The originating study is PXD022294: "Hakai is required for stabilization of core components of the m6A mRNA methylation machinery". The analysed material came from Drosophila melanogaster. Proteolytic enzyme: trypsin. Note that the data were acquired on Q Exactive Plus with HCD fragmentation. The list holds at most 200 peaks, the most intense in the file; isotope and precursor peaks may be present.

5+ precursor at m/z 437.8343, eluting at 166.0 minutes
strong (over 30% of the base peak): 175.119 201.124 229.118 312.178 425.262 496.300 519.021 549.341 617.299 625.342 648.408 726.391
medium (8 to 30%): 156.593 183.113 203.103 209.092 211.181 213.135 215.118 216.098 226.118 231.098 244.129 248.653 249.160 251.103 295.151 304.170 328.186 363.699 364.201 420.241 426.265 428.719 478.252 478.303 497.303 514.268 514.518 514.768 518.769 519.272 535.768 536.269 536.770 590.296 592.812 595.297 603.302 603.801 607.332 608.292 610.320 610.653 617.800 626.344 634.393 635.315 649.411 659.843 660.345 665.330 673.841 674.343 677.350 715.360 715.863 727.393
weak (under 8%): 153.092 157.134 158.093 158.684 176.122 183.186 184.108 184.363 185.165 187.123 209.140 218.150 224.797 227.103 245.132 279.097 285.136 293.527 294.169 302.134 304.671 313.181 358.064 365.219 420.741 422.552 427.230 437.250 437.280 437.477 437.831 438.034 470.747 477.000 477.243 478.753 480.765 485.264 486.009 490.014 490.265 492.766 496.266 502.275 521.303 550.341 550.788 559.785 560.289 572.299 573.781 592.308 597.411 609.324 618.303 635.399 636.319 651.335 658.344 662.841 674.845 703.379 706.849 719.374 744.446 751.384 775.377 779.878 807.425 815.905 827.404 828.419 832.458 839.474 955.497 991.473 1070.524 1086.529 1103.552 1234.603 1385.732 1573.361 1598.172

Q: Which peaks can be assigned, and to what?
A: 175.119 is y1 | 312.178 is y2 | 156.593 is y2^2 | 425.262 is y3 | 213.135 is y3^2 | 496.300 is y4 | 248.653 is y4^2 | 625.342 is y5 | 726.391 is y6 | 363.699 is y6^2 | 839.474 is y7 | 420.241 is y7^2 | 677.350 is y11^2 | 807.425 is y13^2 | 610.320 is y15^3 | 229.118 is b2 | 572.299 is b5 | 832.458 is b7 | 485.264 is b8^2 | 592.308 is b10^2 | 673.841 is b11^2 | 158.093 is y1-NH3 | 294.169 is y2-H2O | 295.151 is y2-NH3 | 607.332 is y5-H2O | 304.170 is y5-H2O^2 | 492.766 is y8-H2O^2 | 665.330 is b11-NH3^2 | 201.124 is a2 | 437.831 is parent^5 | 203.103 is internal TE-CO | 216.098 is internal TN | 231.098 is internal TE | 244.129 is internal DK | 251.103 is internal DY-CO | 279.097 is internal DY | 285.136 is internal FH | 302.134 is internal TEA | 176.122 is y1+i | 304.671 is y5-H2O^2+i | 313.181 is y2+i | 364.201 is y6^2+i | 420.741 is y7^2+i | 426.265 is y3+i | 438.034 is parent^5+i | 497.303 is y4+i | 610.653 is y15^3+i | 626.344 is y5+i | 674.343 is b11^2+i | 674.845 is b11^2+2i | 727.393 is y6+i

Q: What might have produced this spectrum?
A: IDKTNLFHVDYLTEALHR (confidence 0.99)